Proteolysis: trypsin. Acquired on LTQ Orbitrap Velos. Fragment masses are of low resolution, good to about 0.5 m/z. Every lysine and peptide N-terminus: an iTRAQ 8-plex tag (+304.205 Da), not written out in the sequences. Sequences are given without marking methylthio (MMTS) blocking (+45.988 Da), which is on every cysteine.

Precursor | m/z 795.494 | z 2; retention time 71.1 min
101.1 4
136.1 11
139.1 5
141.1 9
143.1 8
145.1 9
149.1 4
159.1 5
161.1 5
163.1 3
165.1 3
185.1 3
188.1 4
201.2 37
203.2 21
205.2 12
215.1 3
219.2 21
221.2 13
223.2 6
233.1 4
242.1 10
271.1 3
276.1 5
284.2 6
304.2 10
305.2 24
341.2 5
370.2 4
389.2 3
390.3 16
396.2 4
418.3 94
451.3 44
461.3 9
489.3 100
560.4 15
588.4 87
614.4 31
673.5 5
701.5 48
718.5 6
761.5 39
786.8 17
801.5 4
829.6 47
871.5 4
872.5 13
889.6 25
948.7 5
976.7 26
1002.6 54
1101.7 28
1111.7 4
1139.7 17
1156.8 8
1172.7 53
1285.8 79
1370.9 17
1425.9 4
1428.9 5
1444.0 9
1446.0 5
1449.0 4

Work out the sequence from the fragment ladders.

In neutral form, the 2+ precursor at m/z 795.494 has a mass of 1588.973 Da.

y fragments, read from the C-terminus, starting with one water and one proton (19.018):
y1 451.3: +432.3 = K(+304.21)
y2 614.4: +163.1 = Y
y3 761.5: +147.1 = F
y4 889.6: +128.1 = Q
y5 1002.6: +113.0 = L/I
y6 1101.7: +99.1 = V
y7 1172.7: +71.0 = A
From the last y ion to the whole peptide (MH+): 417.3 = L/I with the terminal +304.21

Starting from a proton (1.007), the b series reads from the N-terminus:
b1 418.3: +417.3 = L/I with the terminal +304.21
b2 489.3: +71.0 = A
b3 588.4: +99.1 = V
b4 701.5: +113.1 = L/I
b5 829.6: +128.1 = Q
b6 976.7: +147.1 = F
b7 1139.7: +163.0 = Y
Last b -> MH+ - H2O (whole peptide): 432.3 = K(+304.21)

The assignment is LAVLQFYK, and calculation gives its mass as 1588.980 Da. Caveat: nothing in these steps tells L from I.

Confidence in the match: 99%
Explained peaks:
- 451.3: y1+
- 614.4: y2+
- 761.5: y3+
- 889.6: y4+
- 1002.6: y5+
- 1101.7: y6+
- 1172.7: y7+
- 418.3: b1+
- 489.3: b2+
- 588.4: b3+
- 701.5: b4+
- 829.6: b5+
- 976.7: b6+
- 1139.7: b7+
- 871.5: y4-H2O+
- 872.5: y4-NH3+
- 390.3: a1+
- 461.3: a2+
- 560.4: a3+
- 673.5: a4+
- 801.5: a5+
- 948.7: a6+
- 1111.7: a7+
- 786.8: prec-H2O++
- 136.1: Imm-Y